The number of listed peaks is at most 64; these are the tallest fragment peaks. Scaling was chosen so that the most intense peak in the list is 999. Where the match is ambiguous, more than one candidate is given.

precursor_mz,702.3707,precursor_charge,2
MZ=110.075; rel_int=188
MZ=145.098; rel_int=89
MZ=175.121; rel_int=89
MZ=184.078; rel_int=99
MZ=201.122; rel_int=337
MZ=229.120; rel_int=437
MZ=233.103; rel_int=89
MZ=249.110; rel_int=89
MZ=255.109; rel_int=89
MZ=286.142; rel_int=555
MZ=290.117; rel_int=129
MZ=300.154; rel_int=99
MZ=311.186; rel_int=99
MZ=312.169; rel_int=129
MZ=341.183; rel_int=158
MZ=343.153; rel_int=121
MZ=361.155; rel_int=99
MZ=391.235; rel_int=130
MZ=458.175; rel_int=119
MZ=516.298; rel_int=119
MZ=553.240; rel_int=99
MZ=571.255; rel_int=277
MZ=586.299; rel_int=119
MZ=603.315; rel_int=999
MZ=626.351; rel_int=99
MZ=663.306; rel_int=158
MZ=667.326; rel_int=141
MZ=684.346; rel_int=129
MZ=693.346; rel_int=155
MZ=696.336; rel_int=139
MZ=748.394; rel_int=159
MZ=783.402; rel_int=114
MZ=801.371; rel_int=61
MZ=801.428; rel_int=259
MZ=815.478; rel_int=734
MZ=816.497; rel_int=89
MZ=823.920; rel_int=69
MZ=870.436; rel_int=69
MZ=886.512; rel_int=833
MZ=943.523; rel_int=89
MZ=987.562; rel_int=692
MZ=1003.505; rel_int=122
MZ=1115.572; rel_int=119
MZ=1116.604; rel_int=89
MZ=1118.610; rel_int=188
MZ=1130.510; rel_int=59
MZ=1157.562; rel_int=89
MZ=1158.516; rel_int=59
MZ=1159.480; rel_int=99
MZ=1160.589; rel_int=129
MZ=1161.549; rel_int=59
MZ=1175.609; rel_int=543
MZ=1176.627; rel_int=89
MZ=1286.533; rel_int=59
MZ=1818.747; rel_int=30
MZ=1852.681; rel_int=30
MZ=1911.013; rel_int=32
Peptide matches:
1) DLGMTALVSQVNR, confident, 99%
Elemental formula: C58H102N18O20S
Calculated monoisotopic mass: 1402.7238 Da
Matched intensity: 65%
Bonds covered: 9 of 12
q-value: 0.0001
Measured neutral mass: 1402.727 Da
Assigned peaks:
ion	m/z
y5+	603.32
y8+	886.51
y7+	815.48
y9+	987.56
b3+	286.14
y11+	1175.61
b2+	229.12
a2+	201.12
b6-H2O+	571.26
b8+	801.43
y10+	1118.61
internal GMT	290.12
b7-H2O+	684.35
y4+	516.30
y5-NH3+	586.30
b11+	1115.57
b8-H2O+	783.40
internal GMTA	361.16
y1+	175.12
b9-H2O+	870.44

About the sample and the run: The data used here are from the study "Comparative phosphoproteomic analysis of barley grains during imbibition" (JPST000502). Recorded for this sample: organism: Hordeum vulgare; strain: Golden Promise; material: embryo; extract: phosphopeptide enrichment (HAMMOC, titania). Enzyme: trypsin. Mass spectrometer: TripleTOF 5600.